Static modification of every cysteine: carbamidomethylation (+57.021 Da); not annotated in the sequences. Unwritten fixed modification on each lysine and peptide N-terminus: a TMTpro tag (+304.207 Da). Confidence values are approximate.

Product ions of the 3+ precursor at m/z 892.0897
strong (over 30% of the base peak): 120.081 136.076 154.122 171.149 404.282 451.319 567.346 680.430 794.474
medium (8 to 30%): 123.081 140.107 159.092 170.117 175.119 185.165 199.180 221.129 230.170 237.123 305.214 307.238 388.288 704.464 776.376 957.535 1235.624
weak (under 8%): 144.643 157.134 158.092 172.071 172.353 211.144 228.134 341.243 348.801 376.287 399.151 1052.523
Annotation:
237.123  y2
404.282  b1
567.346  b2
680.430  b3
794.474  b4
957.535  b5
1235.624  b7
376.287  a1
172.071  NG internal
228.134  IN internal
120.081  immonium F
136.076  immonium Y
159.092  immonium W
305.214  intact tag
Proposed sequence: VYINYYDMNAANVGWNGSTFA [fairly high]
Formula: C116[13C]7H173N27[15N]2O36S
Backbone bonds with an ion: 7 of 20
Protein: Macrophage migration inhibitory factor (Mif, P34884)
Location: 95-115
Organism: Mus musculus
Observed mass: 2673.247 Da
Order not fixed by the main ion series: Y6-D7, M8-T19, F20-A21

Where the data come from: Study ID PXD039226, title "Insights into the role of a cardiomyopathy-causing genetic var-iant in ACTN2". Species of origin: Mus musculus. Experimental condition: strain: C57BL/6J; material: embryonic heart ventricle; time: embryonic day 15.5; multiplexed genotypes: wild type and homozygous Actn2 p.Met228Thr (6 each). Proteins were cut into peptides with trypsin. The mass spectrometer used for acquisition was Q Exactive HF.